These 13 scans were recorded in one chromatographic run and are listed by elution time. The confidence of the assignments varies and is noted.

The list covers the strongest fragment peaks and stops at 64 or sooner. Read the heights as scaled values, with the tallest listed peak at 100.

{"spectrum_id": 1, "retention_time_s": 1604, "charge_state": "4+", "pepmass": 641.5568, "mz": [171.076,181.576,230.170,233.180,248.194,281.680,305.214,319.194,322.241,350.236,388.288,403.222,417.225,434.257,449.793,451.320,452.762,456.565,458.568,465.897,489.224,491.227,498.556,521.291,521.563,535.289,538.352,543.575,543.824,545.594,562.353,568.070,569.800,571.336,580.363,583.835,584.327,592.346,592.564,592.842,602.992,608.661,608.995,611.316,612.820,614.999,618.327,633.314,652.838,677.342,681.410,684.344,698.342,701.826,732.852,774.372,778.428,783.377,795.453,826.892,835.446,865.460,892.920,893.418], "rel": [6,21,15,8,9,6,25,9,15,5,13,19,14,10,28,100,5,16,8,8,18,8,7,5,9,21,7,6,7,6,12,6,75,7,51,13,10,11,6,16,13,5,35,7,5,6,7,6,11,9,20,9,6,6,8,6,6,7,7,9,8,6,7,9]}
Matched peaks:
ion	m/z
y1 +K(tmtpro)	451.32
y2 +E	580.36
y3 +T	681.41
y4 +N	795.45
b1 +(tmtpro)-E	434.26
b3 +QD	677.34
b4(2+) +R	417.23
b6(2+) +VH	535.29
b9(3+) +S(ph)PC(cam)	498.56
y2-H2O	562.35
y2-H2O(2+)	281.68
y4-NH3	778.43
y5-NH3	865.46
b7-H3PO4(2+)	569.80
b8-H3PO4(2+)	618.33
b9-H3PO4(2+)	698.34
b13-H3PO4(2+)	892.92
tag ion	305.21
b13-H3PO4(2+) M+1	893.42
Candidate sequences: {"(tmtpro)-EQDRVHS(ph)PC(cam)STSNTEK(tmtpro)": 0.99}

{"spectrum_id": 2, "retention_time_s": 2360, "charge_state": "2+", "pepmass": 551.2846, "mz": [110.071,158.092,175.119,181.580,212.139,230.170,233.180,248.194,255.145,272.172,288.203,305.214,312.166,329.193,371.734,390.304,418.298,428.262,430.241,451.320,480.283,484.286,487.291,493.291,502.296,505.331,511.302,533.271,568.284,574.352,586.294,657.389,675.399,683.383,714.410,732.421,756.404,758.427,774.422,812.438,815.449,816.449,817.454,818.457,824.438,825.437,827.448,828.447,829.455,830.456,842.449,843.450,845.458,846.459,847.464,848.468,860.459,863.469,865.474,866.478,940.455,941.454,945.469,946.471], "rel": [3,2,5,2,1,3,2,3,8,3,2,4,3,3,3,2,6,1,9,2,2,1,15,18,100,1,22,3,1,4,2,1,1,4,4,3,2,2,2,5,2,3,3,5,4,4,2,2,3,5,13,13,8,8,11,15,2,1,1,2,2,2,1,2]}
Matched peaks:
ion	m/z
y1 +R	175.12
y2 +P	272.17
y3 +G	329.19
y4 +T	430.24
b1 +(tmtpro)-L	418.30
b2 +S	505.33
y1-NH3	158.09
y2-NH3	255.15
y3-NH3	312.17
y6-H3PO4	586.29
b3-H3PO4	574.35
b4-H3PO4	675.40
b5-H3PO4	732.42
a1	390.30
parent-H3PO4(2+)	502.30
tag ion	305.21
Candidate sequences: {"(tmtpro)-LSS(ph)TGPR": 0.98}

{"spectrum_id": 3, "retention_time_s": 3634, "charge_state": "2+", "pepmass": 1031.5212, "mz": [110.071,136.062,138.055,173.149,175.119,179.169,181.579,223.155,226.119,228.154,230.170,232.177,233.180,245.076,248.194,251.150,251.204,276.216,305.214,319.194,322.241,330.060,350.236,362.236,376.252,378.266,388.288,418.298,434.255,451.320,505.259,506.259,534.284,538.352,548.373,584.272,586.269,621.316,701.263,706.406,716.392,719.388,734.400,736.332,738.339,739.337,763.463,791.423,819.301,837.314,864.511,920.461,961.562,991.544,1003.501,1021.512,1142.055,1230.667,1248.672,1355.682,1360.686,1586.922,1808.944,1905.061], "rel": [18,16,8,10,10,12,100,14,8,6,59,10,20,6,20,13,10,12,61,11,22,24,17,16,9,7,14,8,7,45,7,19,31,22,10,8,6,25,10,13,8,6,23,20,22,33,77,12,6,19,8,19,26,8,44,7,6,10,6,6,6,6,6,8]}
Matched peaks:
ion	m/z
y1 +K(tmtpro)	451.32
y2 +S	538.35
y5 +PGA	763.46
y6 +T	864.51
y7 +P	961.56
b1 +(tmtpro)-G	362.24
b3 +GD	534.28
b4 +S	621.32
b5 +I	734.40
b6 +G	791.42
b7 +E	920.46
y10-H3PO4	1230.67
b5-H2O	716.39
b8-H3PO4	1003.50
b12-H3PO4	1355.68
a5	706.41
int PGA	226.12
tag ion	305.21
Candidate sequences: {"(tmtpro)-GGDSIGET(ph)PTPGASK(tmtpro)": 0.98}

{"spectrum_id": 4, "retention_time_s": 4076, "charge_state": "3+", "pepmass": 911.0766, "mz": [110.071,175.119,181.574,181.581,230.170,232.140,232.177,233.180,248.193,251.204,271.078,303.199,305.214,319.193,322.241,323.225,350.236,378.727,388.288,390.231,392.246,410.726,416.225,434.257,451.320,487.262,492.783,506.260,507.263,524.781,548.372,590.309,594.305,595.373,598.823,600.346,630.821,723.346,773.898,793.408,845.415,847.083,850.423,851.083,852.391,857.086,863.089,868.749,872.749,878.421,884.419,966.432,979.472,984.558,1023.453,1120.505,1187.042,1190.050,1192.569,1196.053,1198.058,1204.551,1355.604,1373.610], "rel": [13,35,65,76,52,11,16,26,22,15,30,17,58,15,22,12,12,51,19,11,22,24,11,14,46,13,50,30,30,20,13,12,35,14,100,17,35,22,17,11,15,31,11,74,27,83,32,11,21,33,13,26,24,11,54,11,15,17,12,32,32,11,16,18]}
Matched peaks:
ion	m/z
y1 +R	175.12
y7(2+)	410.73
y9(2+) +LD	524.78
y11(2+) +PD	630.82
b1 +(tmtpro)-S	392.25
b3 +SD	594.31
b4 +E	723.35
b5 +E	852.39
b6 +N	966.43
b7 +G	1023.45
b8 +P	1120.51
y4-CH4SO	416.23
y5-CH4SO	487.26
y6-CH4SO	600.35
y7-CH4SO(2+)	378.73
y9-CH4SO	984.56
y9-CH4SO(2+)	492.78
y11-CH4SO(2+)	598.82
b11-H3PO4	1373.61
parent-H3PO4(3+)	878.42
tag ion	305.21
Candidate sequences: {"(tmtpro)-SSDEENGPPSS(ph)PDLDRIAASM(ox)R": 0.85, "(tmtpro)-SSDEENGPPS(ph)SPDLDRIAASM(ox)R": 0.15}
The doubt is over which residue is modified.

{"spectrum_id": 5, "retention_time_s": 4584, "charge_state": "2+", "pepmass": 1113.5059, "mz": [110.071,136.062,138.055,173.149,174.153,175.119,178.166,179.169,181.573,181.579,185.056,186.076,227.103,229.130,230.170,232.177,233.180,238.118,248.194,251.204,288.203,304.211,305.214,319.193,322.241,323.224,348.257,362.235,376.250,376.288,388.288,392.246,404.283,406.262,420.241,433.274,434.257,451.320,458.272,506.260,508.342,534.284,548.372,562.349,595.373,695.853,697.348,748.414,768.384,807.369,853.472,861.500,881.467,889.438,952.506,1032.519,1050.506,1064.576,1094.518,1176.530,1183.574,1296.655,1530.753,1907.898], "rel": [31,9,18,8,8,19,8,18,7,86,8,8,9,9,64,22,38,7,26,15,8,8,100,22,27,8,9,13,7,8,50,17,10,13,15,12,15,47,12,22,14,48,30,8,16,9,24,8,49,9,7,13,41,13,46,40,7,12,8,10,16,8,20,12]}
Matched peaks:
ion	m/z
y1 +R	175.12
y2 +L	288.20
b1 +(tmtpro)-G	362.24
b3 +GD	534.28
b4 +Y	697.35
b5 +A	768.38
b6 +L	881.47
b7 +A	952.51
y4-CH4SO	458.27
y7-H3PO4	807.37
y11-H3PO4	1176.53
a6	853.47
tag ion	305.21
Candidate sequences: {"(tmtpro)-GGDYALAPGSQS(ph)SEM(ox)SLR": 0.35, "(tmtpro)-GGDYALAPGSQSSEM(ox)S(ph)LR": 0.35, "(tmtpro)-GGDYALAPGSQSS(ph)EM(ox)SLR": 0.20, "(tmtpro)-GGDYALAPGS(ph)QSSEM(ox)SLR": 0.10}
The doubt is over which residue is modified.

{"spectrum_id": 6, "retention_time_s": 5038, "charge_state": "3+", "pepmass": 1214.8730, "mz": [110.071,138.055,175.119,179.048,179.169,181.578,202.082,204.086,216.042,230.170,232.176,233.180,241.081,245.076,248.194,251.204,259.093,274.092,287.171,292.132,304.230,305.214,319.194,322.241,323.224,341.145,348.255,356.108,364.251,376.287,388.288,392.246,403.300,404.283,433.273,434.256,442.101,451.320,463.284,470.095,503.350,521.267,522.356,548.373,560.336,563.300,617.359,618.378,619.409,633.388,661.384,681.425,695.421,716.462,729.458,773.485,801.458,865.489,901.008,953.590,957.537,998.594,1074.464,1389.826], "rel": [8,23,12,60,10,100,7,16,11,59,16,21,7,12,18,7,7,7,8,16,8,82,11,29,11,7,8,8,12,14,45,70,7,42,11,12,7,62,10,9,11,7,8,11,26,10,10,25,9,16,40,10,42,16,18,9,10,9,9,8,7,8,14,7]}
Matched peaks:
ion	m/z
y1 +C(cam)	179.05
y2 +L	292.13
b1 +(tmtpro)-S	392.25
b3 +PA	560.34
b4 +T	661.38
b7 +PQA	957.54
b8 +K(tmtpro)	1389.83
b8(2+)	695.42
b10(2+) +PD	801.46
b12(2+) +GA	865.49
b13(2+) +A	901.01
a1	364.25
a4	633.39
int SGG	202.08
int PDGA	341.15
int PQAK(tmtpro)	729.46
Y(ph) immonium	216.04
tag ion	305.21
Candidate sequences: {"(tmtpro)-SPATPQAK(tmtpro)PDGAAGM(ox)AAEEEEDEY(ph)SGGLC(cam)": 0.65, "(tmtpro)-SPATPQAK(tmtpro)PDGAAGM(ox)AAEEEEDEYS(ph)GGLC(cam)": 0.25}
The doubt is over which residue is modified.

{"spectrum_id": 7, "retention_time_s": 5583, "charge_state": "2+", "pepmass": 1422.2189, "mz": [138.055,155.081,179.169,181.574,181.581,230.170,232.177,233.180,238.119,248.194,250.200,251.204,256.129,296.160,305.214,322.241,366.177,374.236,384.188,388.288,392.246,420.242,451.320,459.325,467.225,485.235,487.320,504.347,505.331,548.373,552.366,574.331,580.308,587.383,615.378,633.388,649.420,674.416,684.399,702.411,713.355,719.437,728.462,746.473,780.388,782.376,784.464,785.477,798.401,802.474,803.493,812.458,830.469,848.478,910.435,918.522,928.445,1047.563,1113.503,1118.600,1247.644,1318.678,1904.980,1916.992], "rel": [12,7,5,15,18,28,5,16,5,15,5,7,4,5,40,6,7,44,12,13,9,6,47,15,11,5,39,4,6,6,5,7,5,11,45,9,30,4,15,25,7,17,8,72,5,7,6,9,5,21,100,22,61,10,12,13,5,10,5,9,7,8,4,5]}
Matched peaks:
ion	m/z
y1 +K(tmtpro)	451.32
y2 +T	552.37
y3 +P	649.42
y4 +P	746.47
y5 +G	803.49
y6 +D	918.52
y7 +E	1047.56
y8 +A	1118.60
y9 +E	1247.64
y10 +A	1318.68
b3 +(tmtpro)-S(ph)LQ	713.36
b5 +SQ	928.45
y4-H2O	728.46
y5-H2O	785.48
b2-H3PO4	487.32
b3-H3PO4	615.38
b4-H3PO4	702.41
b4-H2O	782.38
b5-H3PO4	830.47
b5-H2O	910.44
int PG	155.08
int PGT-H2O	238.12
int PGT	256.13
int PPT	296.16
int QPGT	384.19
int PGTQT	485.24
tag ion	305.21
Candidate sequences: {"(tmtpro)-S(ph)LQSQPGTQTLAEAEDGPPTK(tmtpro)": 0.99}

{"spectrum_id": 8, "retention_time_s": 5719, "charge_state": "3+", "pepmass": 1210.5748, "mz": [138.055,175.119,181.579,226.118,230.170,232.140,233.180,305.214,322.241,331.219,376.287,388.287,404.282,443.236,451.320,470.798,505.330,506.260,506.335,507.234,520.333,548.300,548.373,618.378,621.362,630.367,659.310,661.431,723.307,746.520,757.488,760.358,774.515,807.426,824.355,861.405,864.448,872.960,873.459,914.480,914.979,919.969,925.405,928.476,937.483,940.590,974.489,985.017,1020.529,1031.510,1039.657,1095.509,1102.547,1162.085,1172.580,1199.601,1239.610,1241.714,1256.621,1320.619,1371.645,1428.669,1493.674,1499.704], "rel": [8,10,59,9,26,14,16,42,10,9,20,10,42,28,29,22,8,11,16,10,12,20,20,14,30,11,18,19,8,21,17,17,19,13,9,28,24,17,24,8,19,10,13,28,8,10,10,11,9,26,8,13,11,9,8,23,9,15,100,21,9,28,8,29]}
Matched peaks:
ion	m/z
y1 +R	175.12
y2 +G	232.14
y5 +GAM(ox)	507.23
y7 +SE	723.31
y8 +T	824.36
y9 +T	925.41
y11 +GL	1095.51
y14 +GPA	1320.62
b1 +(tmtpro)-V	404.28
b2 +T	505.33
b3 +R	661.43
b3(2+)	331.22
b4 +L	774.52
y3-NH3(2+)	181.58
y5-CH4SO	443.24
y7-CH4SO	659.31
y8-CH4SO	760.36
y9-CH4SO	861.41
y10-CH4SO	974.49
y11-CH4SO	1031.51
y12-CH4SO	1102.55
y13-CH4SO	1199.60
y14-CH4SO	1256.62
y15-CH4SO	1371.65
y16-CH4SO	1428.67
y17-CH4SO	1499.70
b4-NH3	757.49
b6-H3PO4	940.59
b6-H3PO4(2+)	470.80
b7-H3PO4	1039.66
b7-H3PO4(2+)	520.33
b9-H3PO4	1241.71
b9-H3PO4(2+)	621.36
b12-H3PO4(2+)	807.43
b13-H3PO4(2+)	864.45
b14-H3PO4(2+)	928.48
b15-H3PO4(2+)	985.02
b16-H3PO4(2+)	1020.53
a1	376.29
a4	746.52
int GPA	226.12
tag ion	305.21
Candidate sequences: {"(tmtpro)-VTRLPS(ph)VSDENENQLAGDGPAGLTTSEGAM(ox)GR": 0.99}

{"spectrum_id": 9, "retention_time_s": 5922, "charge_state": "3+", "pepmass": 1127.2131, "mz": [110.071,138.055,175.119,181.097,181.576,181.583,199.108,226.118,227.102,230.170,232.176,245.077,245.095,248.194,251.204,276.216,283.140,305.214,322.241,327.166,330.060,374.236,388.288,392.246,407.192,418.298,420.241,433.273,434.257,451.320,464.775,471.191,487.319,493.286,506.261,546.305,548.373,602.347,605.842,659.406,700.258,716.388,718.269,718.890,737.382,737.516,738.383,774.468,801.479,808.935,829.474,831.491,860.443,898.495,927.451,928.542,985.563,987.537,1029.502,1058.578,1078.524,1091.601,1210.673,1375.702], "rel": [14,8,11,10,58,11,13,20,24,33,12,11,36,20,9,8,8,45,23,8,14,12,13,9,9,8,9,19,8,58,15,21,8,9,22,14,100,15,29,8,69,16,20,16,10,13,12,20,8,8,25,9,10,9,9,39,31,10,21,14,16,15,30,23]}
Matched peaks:
ion	m/z
y1 +K(tmtpro)	451.32
y2 +P	548.37
y4 +PE	774.47
y5 +G	831.49
y6 +P	928.54
y6(2+)	464.78
y7 +G	985.56
y7(2+)	493.29
y9 +PQ	1210.67
y9(2+)	605.84
y11(2+) +PE	718.89
b5	927.45
y3-H2O	659.41
b2-H3PO4	487.32
b3-H3PO4	602.35
b4-H3PO4	716.39
b5-H3PO4	829.47
b7-H3PO4	987.54
b8-H3PO4	1058.58
b11-H3PO4	1375.70
int PQG	283.14
int PEPM(ox)	471.19
tag ion	305.21
Candidate sequences: {"(tmtpro)-S(ph)IDNISAATTDPEPM(ox)PEPQGPGPEPK(tmtpro)": 0.99}

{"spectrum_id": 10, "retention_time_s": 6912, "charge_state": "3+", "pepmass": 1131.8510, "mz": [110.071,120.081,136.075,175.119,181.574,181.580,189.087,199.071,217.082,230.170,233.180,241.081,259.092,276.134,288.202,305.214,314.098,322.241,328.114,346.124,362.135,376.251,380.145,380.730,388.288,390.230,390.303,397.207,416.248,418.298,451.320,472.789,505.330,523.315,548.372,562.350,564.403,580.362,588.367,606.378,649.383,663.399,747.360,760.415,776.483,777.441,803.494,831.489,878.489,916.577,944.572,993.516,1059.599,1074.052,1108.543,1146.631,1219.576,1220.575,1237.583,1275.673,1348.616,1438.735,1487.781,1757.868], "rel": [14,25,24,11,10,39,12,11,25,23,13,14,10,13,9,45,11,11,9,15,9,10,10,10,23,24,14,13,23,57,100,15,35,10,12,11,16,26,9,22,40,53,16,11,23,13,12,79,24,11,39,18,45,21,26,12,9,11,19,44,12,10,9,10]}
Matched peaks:
ion	m/z
y1 +K(tmtpro)	451.32
y2 +E	580.36
y3 +S(ph)	747.36
b1 +(tmtpro)-L	418.30
b2 +S	505.33
b3 +T	606.38
b4 +G	663.40
b6 +PA	831.49
b7 +L	944.57
b8 +D	1059.60
b9 +S	1146.63
b10 +E	1275.67
b11 +Y	1438.74
y2-H2O	562.35
y3-H3PO4	649.38
y4-H3PO4	777.44
y5-H3PO4	878.49
y6-H3PO4	993.52
y7-H3PO4	1108.54
y8-H3PO4	1237.58
b3-H2O	588.37
a1	390.30
a6	803.49
a7	916.58
int ST	189.09
int SE-H2O	199.07
int SE	217.08
int EE-H2O	241.08
int EE	259.09
int FQ	276.13
int SEE-H2O	328.11
int SEE	346.12
int SEY-H2O	362.14
int SEY	380.15
int PALD	397.21
F immonium	120.08
Y immonium	136.08
tag ion	305.21
Candidate sequences: {"(tmtpro)-LSTGPALDSEYSEEFQEDDTQS(ph)EK(tmtpro)": 0.99}

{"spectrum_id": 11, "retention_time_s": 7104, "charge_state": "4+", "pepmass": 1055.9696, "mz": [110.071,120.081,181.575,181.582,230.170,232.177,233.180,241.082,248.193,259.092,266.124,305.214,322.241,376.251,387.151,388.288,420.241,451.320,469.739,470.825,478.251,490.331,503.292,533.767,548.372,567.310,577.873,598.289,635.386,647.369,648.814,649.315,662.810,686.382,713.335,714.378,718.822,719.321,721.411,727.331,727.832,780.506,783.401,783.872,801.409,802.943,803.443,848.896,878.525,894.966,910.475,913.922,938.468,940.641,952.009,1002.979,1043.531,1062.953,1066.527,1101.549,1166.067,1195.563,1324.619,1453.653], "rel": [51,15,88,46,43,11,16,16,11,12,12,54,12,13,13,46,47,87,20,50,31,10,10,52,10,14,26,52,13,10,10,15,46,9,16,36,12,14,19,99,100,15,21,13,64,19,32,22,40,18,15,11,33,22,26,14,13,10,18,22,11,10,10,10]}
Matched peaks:
ion	m/z
y1 +K(tmtpro)	451.32
y3 +GK(tmtpro)	940.64
y3(2+)	470.83
y5(2+) +VD	577.87
y6(2+) +D	635.39
y8(2+) +GD	721.41
y9(2+) +Y	802.94
b1 +(tmtpro)-D	420.24
b2 +F	567.31
b3 +F	714.38
b4 +S	801.41
b5 +H	938.47
b5(2+)	469.74
b6 +Q	1066.53
b6(2+)	533.77
b7 +E	1195.56
b7(2+)	598.29
b8 +E	1324.62
b8(2+)	662.81
b9 +E	1453.65
b9(2+)	727.33
b10(2+) +I	783.87
y11-H3PO4(2+)	894.97
b4-H2O	783.40
b9-NH3(2+)	718.82
a3	686.38
a5	910.48
int EE-H2O	241.08
int EE	259.09
int HQ	266.12
int QEE	387.15
int GK(tmtpro)	490.33
H immonium	110.07
F immonium	120.08
tag ion	305.21
b9-NH3(2+) M+1	719.32
b9(2+) M+1	727.83
y9(2+) M+1	803.44
Candidate sequences: {"(tmtpro)-DFFSHQEEEIEEDS(ph)DLS(ph)DYGDDVDGK(tmtpro)K(tmtpro)": 0.98}

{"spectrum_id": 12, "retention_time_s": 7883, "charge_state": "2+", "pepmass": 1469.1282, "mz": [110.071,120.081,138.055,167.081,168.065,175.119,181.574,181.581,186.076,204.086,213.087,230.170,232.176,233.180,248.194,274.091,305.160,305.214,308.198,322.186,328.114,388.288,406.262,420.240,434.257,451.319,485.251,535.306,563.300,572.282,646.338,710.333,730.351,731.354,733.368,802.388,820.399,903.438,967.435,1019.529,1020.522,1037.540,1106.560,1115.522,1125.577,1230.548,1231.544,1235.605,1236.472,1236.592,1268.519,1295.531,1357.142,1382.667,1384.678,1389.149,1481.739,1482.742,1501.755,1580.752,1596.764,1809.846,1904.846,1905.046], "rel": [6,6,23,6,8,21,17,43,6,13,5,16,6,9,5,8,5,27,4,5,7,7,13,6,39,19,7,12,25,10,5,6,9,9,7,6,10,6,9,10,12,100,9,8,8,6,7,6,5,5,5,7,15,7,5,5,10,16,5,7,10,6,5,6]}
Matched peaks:
ion	m/z
y1 +R	175.12
y2 +F	322.19
y3 +Y	485.25
y4 +S	572.28
y6 +SA	730.35
y9 +PPL	1037.54
b1 +(tmtpro)-E	434.26
b2 +E	563.30
b3 +M(ox)	710.33
y2-NH3	305.16
y9-H2O	1019.53
y9-NH3	1020.52
y10-H3PO4	1106.56
y11-H3PO4	1235.61
y12-H3PO4	1382.67
y13-H3PO4	1481.74
y14-H3PO4	1596.76
b3-CH4SO	646.34
b4-CH4SO	733.37
b5-CH4SO	820.40
b6-CH4SO	967.44
a1	406.26
a2	535.31
int PD	213.09
int PPL	308.20
int PDD	328.11
F immonium	120.08
tag ion	305.21
y13-H3PO4 M+1	1482.74
Candidate sequences: {"(tmtpro)-EEM(ox)SSM(ox)PDDVFES(ph)PPLSASYFR": 0.99}

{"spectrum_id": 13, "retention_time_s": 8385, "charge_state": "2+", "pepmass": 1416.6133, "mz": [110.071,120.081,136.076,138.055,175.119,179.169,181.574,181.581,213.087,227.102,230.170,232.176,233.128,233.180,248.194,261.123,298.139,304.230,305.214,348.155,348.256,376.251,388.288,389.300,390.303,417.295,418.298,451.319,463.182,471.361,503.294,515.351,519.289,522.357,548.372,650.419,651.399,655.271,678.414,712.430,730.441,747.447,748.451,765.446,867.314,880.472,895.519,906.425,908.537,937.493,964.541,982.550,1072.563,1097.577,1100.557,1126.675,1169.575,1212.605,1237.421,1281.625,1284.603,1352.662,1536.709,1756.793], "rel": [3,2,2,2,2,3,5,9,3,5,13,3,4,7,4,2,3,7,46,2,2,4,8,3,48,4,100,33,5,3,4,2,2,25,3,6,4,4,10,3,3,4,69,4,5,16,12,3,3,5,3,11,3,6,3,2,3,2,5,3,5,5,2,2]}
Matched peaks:
ion	m/z
y1 +K(tmtpro)	451.32
y2 +A	522.36
y3 +E	651.40
y4 +P	748.45
y5 +F	895.52
y6 +S	982.55
y7 +D	1097.58
y8 +D	1212.61
b1 +(tmtpro)-L	418.30
b2 +P	515.35
b3 +Y	678.41
b4 +S	765.45
b5 +D	880.47
b6 +G	937.49
b7 +Y	1100.56
y4-H2O	730.44
y6-H2O	964.54
y9-H3PO4	1281.63
y10-H3PO4	1352.66
b8-H3PO4	1169.58
b9-H3PO4	1284.60
a1	390.30
a3	650.42
a7	1072.56
int PE	227.10
int PY-CO	233.13
int PY	261.12
int PEA	298.14
int PYS	348.16
int PYSD	463.18
F immonium	120.08
Y immonium	136.08
tag ion	305.21
Candidate sequences: {"(tmtpro)-LPYSDGYS(ph)DAS(ph)DDSFPEAK(tmtpro)": 0.99}

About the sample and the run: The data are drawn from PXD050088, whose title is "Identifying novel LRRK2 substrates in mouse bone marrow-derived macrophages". The biological source of the sample is Mus musculus. Sample conditions: material: bone marrow-derived macrophages. Proteins were proteolysed with trypsin. For these measurements the instrument was Orbitrap Eclipse and fragmentation was done by HCD.